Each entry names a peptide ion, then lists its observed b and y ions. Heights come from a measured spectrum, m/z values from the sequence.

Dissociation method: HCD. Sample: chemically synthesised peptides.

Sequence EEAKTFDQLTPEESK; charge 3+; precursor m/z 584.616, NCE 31
147.113 20 y1
234.145 100 y2
259.092 50 b2
295.145 240 y5^2
330.130 20 b3
345.669 80 y6^2
363.187 90 y3
458.225 20 b4
475.217 30 b8^2
492.230 90 y4
559.272 20 b5
582.283 20 b10^2
589.283 999 y5
690.330 470 y6
706.341 20 b6
711.859 20 y12^2
747.378 70 y13^2
803.368 190 b14^2
811.899 10 y14^2
821.368 60 b7
949.426 90 b8
1046.500 20 y9
1062.510 20 b9

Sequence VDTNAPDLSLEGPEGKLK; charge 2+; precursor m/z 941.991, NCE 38
147.113 120 y1
215.103 400 b2
260.197 170 y2
316.150 180 b3
388.292 80 y3
430.193 110 b4
445.313 350 y4
501.230 330 b5
598.283 110 b6
671.409 330 y6
691.880 80 y13^2
727.398 20 y14^2
728.430 999 y7
857.473 370 y8
970.557 270 y9
1057.589 420 y10
1170.673 270 y11
1285.700 130 y12
1382.753 879 y13
1453.790 80 y14

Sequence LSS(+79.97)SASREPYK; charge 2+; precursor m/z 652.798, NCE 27
147.113 539 y1
201.123 320 b2
310.176 160 y2
368.122 150 b3
407.229 989 y3
469.241 909 y8^2
536.271 240 y4
552.740 689 y9^2
596.256 500 y10^2
692.373 170 y5
769.324 120 b7
779.405 460 y6
850.442 250 y7
898.367 729 b8
937.474 999 y8
1104.472 140 y9
1158.483 450 b10

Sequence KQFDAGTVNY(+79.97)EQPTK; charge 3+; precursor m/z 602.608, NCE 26
147.113 90 y1
248.160 40 y2
345.213 450 y3
374.685 60 b7^2
404.229 20 b3
473.272 60 y4
480.197 450 y7^2
519.256 60 b4
529.731 290 y8^2
580.255 30 y9^2
590.293 80 b5
608.766 10 y10^2
644.284 10 y11^2
647.315 160 b6
667.277 20 b11^2
748.362 659 b7
845.344 340 y6
847.431 270 b8
959.387 999 y7
961.474 60 b9
1058.455 90 y8